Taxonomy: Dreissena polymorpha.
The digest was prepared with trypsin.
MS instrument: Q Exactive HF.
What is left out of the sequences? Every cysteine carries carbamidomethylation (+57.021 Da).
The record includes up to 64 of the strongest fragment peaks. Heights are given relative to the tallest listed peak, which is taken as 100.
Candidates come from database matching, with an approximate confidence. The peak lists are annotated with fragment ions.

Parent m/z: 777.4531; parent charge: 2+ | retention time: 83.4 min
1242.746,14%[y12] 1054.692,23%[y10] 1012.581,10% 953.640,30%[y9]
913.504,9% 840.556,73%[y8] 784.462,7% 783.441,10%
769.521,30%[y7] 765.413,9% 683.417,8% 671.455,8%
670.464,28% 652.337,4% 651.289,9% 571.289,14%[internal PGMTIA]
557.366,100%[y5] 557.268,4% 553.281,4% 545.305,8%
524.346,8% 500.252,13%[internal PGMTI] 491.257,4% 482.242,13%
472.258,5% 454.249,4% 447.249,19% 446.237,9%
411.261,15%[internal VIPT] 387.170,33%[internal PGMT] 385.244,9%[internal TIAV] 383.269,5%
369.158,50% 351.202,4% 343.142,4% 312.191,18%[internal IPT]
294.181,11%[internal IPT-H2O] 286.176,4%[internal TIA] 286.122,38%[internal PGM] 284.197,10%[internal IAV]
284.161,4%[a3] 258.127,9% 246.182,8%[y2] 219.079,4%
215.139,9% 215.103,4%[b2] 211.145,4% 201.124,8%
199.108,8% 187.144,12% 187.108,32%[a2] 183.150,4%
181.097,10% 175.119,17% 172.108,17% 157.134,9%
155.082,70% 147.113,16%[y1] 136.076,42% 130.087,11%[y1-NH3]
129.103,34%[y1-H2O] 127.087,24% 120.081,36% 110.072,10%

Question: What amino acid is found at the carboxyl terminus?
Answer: Lysine, i.e. K.

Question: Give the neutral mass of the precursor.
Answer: The neutral mass is 1552.892 Da, from (m/z − 1.00728) × 2.

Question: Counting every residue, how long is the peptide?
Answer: Its length is 15 residues.

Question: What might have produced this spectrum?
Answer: DVPGMTIAVIPTLVK, 0.99

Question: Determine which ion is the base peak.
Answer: It is y5 at m/z 557.366: the last 5 residues (PTLVK), charge 1+.